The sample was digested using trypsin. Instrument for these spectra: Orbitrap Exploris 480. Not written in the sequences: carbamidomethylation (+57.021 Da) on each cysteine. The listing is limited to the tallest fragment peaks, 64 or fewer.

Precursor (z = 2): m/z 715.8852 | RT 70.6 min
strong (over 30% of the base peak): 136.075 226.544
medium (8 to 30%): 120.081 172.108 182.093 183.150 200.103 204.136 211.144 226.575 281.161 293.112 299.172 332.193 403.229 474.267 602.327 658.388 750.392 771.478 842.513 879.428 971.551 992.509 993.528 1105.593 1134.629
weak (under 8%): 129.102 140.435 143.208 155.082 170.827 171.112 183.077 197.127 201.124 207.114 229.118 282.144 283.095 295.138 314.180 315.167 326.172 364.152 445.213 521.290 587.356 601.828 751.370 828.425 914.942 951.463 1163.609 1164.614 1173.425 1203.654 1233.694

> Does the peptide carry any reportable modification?
No, none to report.

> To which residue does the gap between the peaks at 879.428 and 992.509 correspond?
A residue mass of 113.084, that of leucine or isoleucine (L/I), matches the observed gap of 113.081.

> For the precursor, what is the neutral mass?
1429.756 Da; that is (m/z − 1.00728) times 2.

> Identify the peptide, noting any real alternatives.
IDPLLETQFAAGR (99%)

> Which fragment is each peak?
| m/z | ion |
|---|---|
| 521.290 | y5 |
| 750.392 | y7 |
| 879.428 | y8 |
| 992.509 | y9 |
| 1105.593 | y10 |
| 601.828 | y11^2 |
| 229.118 | b2 |
| 326.172 | b3 |
| 201.124 | a2 |
| 120.081 | imm(F) |
| 602.327 | y11^2 iso1 |

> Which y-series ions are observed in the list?
y5, y7, y8, y9, y10 and y11.

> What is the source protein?
40S ribosomal protein S8 (DAEQUDRAFT_729385, A0A165NMM2, Daedalea quercina), residues 156 to 168; number of other genes with the same peptide: 1.